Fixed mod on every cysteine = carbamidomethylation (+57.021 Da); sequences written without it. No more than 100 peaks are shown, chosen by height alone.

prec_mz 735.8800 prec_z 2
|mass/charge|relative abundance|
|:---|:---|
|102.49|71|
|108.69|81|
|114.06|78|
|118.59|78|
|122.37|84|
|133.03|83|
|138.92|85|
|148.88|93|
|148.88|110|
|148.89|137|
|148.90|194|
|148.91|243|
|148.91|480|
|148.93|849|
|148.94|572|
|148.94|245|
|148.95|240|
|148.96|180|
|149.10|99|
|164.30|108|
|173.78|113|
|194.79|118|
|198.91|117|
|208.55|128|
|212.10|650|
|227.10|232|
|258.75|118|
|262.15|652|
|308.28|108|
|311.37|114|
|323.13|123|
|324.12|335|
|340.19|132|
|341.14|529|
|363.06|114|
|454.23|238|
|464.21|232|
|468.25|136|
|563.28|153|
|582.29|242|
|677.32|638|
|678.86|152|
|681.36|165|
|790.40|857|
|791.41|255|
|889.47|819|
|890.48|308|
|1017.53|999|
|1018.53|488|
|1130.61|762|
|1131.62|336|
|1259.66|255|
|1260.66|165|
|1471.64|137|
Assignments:
212.10,b2
227.10,int PE
262.15,y2
323.13,b3-H2O
324.12,b3-NH3
340.19,int PEL
341.14,b3
454.23,b4
464.21,y4
468.25,int PELQ
563.28,y5
582.29,b5
677.32,y6
678.86,y12^2
681.36,b6
790.40,y7
791.41,y7 iso1
889.47,y8
890.48,y8 iso1
1017.53,y9
1018.53,y9 iso1
1130.61,y10
1131.62,y10 iso1
1259.66,y11
1260.66,y11 iso1
Best match: NPELQVLNVSDSR (prob. 99%)
PTMs: none | Elemental formula: C61H103N19O23 | Precursor error: -1.3 ppm | Intensity explained: 66% | Bonds covered: 10 of 12 | Measured neutral mass: 1469.745 Da | Residues the ladder does not order: S10-D11, S12-R13

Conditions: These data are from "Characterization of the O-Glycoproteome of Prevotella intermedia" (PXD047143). Species sampled: Prevotella intermedia ATCC 25611 = DSM 20706. Sample details: strain: ATCC 25611. Digestion enzyme: trypsin. What were the spectra measured on? Orbitrap Fusion Lumos.